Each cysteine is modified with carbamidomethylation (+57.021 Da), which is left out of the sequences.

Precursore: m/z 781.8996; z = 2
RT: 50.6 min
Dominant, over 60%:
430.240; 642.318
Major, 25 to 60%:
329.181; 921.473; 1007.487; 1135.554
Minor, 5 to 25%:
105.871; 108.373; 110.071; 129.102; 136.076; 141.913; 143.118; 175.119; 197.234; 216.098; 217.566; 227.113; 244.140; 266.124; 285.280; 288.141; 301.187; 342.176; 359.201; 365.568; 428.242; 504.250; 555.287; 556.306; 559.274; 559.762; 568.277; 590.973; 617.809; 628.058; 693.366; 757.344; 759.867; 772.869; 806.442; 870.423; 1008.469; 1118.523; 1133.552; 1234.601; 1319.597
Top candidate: TGGIVQHLDPDAPSR (0.99)
Modifications: none; Molecular formula: C66H107N21O23; Mass error: -0.1 ppm; Intensity explained: 77%; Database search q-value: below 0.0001; Neutral mass: 1561.785 Da; Residues whose order the peaks leave open: T1-G3, P10-D11, P13-S14
Labelled peaks: immonium H at 110.071; y1 at 175.119; b3 at 216.098; y2-H2O at 244.140; internal QH at 266.124; a4 at 301.187; b4 at 329.181; y3-NH3 at 342.176; y3 at 359.201; b5 at 428.242; y4 at 430.240; y9++ at 504.250; b6 at 556.306; y10-H2O++ at 559.274; y10-NH3++ at 559.762; y10++ at 568.277; y11++ at 617.809; y6 at 642.318; b7 at 693.366; y7 at 757.344; b8 at 806.442; y8 at 870.423; b9 at 921.473; y9 at 1007.487; y10-NH3 at 1118.523; b11 at 1133.552; y10 at 1135.554; y11 at 1234.601

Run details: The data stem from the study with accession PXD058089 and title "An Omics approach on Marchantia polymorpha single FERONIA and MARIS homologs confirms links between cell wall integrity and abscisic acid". The sample was obtained from Marchantia polymorpha. Sample details: run type: fraction series; material: thallus with rhizoids; pooled conditions: Tak-1, Tak-2, Mpfer-1, Mpmri-1; extract: strong cation exchange fractionation; fraction: SCX fraction 8. Protease for the digest: trypsin. Instrument: Q Exactive Plus; fragmentation: HCD.